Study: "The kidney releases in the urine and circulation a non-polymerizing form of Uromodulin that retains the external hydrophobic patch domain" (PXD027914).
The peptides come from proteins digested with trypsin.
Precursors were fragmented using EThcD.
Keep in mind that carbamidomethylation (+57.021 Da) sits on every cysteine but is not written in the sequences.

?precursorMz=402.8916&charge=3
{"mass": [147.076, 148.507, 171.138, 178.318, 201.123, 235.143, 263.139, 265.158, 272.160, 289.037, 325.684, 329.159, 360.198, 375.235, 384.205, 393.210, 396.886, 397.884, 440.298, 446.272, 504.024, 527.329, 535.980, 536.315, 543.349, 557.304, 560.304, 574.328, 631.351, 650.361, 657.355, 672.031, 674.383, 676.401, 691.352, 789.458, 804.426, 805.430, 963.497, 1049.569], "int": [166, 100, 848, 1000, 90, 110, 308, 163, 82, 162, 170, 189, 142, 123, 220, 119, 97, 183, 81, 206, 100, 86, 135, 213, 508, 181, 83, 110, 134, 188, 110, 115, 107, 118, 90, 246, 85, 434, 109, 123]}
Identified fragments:
mz,ion
446.27,y4
650.36,y6
557.30,b5
325.68,y6^2+
360.20,c3
631.35,c6
375.24,y3
1049.57,c10
574.33,c5
963.50,z9
396.89,parent-H2O^3+
560.30,z10^2+
272.16,int(TIG)
Hits: {"ARDTIGFATVR": 0.99}
Intensity explained: 22% | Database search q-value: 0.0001